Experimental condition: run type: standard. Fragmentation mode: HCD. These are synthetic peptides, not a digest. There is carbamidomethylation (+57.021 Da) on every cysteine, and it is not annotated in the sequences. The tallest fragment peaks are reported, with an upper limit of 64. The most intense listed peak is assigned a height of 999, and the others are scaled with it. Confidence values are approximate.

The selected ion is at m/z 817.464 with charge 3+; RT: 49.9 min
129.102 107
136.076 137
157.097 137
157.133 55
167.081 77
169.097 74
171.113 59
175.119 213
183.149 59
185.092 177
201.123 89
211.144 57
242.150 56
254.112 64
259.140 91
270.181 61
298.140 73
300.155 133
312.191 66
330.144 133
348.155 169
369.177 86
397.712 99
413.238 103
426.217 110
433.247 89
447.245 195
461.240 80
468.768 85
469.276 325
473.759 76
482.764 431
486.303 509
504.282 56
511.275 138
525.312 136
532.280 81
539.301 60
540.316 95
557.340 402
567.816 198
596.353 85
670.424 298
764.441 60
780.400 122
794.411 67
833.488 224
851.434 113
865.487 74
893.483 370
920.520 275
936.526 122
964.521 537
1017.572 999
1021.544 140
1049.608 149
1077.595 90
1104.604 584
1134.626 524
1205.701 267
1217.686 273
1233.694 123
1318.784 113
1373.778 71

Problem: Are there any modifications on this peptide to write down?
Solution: No, there is none to report.

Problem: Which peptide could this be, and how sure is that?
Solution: LGPTRAPAEALGVLSPSYLAPLTR (0.99)

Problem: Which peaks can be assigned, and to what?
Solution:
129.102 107 internal GV-CO
136.076 137 imm Y
157.097 137 internal GV
157.133 55 none
167.081 77 internal SP-H2O
169.097 74 internal AP
171.113 59 b2
175.119 213 y1
183.149 59 internal PL-CO
185.092 177 internal SP
201.123 89 internal LS
211.144 57 internal PL
242.150 56 internal ALG
254.112 64 none
259.140 91 y2-NH3
270.181 61 internal LGV
298.140 73 internal PAE
300.155 133 none
312.191 66 internal PLT
330.144 133 internal PSY-H2O
348.155 169 internal PSY
369.177 86 internal APAE
397.712 99 none
413.238 103 none
426.217 110 none
433.247 89 none
447.245 195 b9++
461.240 80 internal PSYL
468.768 85 none
469.276 325 y4-NH3
473.759 76 b10-H2O++
482.764 431 b10++
486.303 509 y4
504.282 56 none
511.275 138 none
525.312 136 b5
532.280 81 internal PSYLA
539.301 60 b11++
540.316 95 y5-NH3
557.340 402 y5
567.816 198 b12++
596.353 85 b6
670.424 298 y6
764.441 60 b8
780.400 122 none
794.411 67 none
833.488 224 y7
851.434 113 none
865.487 74 a9
893.483 370 b9
920.520 275 y8
936.526 122 a10
964.521 537 b10
1017.572 999 y9
1021.544 140 none
1049.608 149 a11
1077.595 90 b11
1104.604 584 y10
1134.626 524 b12
1205.701 267 a13
1217.686 273 y11
1233.694 123 b13
1318.784 113 none
1373.778 71 y13

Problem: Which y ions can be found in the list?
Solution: y1, y4, y5, y6, y7, y8, y9, y10, y11 and y13.

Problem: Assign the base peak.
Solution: That peak, m/z 1017.572, is y9: the last 9 residues (PSYLAPLTR), charge 1+.

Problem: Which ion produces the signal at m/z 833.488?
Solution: Peak at m/z 833.488, assigned y7: the last 7 residues (YLAPLTR), charge 1+.